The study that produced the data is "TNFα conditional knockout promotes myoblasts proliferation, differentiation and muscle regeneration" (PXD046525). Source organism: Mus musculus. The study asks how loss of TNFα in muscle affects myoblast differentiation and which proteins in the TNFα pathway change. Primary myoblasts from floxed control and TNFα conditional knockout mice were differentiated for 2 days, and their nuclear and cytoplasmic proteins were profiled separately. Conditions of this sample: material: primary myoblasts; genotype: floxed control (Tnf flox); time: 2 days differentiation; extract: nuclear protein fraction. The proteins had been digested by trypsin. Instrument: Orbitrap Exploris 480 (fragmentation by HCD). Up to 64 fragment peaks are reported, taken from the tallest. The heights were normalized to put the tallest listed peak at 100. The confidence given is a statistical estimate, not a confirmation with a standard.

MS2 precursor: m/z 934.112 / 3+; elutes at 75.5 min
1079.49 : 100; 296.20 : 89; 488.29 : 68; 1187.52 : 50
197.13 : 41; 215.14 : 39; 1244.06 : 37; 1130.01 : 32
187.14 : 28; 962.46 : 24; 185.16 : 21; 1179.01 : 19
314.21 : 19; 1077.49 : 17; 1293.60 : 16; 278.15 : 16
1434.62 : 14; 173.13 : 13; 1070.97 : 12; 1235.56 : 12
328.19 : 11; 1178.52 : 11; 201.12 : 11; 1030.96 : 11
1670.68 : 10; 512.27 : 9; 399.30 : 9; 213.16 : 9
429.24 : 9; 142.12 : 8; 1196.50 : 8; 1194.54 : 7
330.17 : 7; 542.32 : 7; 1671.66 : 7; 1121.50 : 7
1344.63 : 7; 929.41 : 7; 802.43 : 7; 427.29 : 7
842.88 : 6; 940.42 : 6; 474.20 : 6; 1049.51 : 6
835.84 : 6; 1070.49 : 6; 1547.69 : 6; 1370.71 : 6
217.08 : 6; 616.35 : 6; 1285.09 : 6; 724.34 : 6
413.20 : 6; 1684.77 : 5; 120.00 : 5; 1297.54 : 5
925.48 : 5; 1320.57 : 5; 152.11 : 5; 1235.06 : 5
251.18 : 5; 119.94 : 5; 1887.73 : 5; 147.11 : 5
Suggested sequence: LTVIDTPGFGDHINNEN(+0.98)C(+57.02)WQPIMK
Conf.: 98%
Calculated monoisotopic mass: 2799.2996 Da
Matched intensity: 85%
Bond coverage: 17 of 23
Species: Mus musculus
Observed mass: 2799.314 Da
Stretches of unproven order: L1-T2, G8-D11, N15-E16, P21-I22
Interpreted peaks: 147.11 = y1+, 173.13 = int(TV-CO), 185.16 = int(VI-CO), 187.14 = a2+, 197.13 = b2-H2O+, 201.12 = int(TV), 213.16 = int(VI), 215.14 = b2+, 217.08 = int(DT), 278.15 = y2+, 296.20 = b3-H2O+, 314.21 = b3+, 328.19 = int(VID), 330.17 = int(IDT), 399.30 = a4+, 427.29 = b4+, 429.24 = int(TVID), 474.20 = int(PGFGD), 488.29 = y4+, 542.32 = b5+, 616.35 = y5+, 802.43 = y6+, 842.88 = y13++, 962.46 = y7+, 1030.96 = y17++, 1070.97 = y18-NH3++, 1077.49 = y8+, 1079.49 = y18++, 1121.50 = y19-NH3++, 1130.01 = y19++, 1178.52 = y20-H2O++, 1179.01 = y20-NH3++, 1187.52 = y20++, 1235.06 = y21-H2O++, 1235.56 = y21-NH3++, 1244.06 = y21++, 1285.09 = y22-NH3++, 1293.60 = y22++, 1320.57 = y10+, 1434.62 = y11+, 1547.69 = y12+, 1684.77 = y13+